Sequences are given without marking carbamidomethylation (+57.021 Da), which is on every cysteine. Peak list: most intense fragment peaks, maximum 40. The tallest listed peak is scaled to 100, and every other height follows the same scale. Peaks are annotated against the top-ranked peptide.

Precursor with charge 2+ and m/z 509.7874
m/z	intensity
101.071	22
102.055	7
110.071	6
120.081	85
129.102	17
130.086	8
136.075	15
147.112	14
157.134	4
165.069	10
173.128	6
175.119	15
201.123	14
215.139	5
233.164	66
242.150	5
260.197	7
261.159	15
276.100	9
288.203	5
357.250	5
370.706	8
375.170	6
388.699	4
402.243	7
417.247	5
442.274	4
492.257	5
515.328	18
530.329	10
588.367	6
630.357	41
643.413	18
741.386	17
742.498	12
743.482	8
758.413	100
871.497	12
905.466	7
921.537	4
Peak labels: 101.07 (Q immonium), 120.08 (F immonium), 175.12 (y1), 233.16 (a2), 242.15 (internal LQ), 261.16 (b2), 288.20 (y2), 370.71 (y6-18^2), 402.24 (y3), 515.33 (y4), 630.36 (y5), 741.39 (y6-17), 758.41 (y6), 871.50 (y7)
Call: FLQDLNIR (confidence 0.99)
Bonds covered: 7 of 7
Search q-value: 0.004
Neutral mass: 1017.560 Da

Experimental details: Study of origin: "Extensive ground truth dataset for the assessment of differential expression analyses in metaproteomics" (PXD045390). Digested with trypsin. Acquired on Orbitrap Exploris 480 with HCD.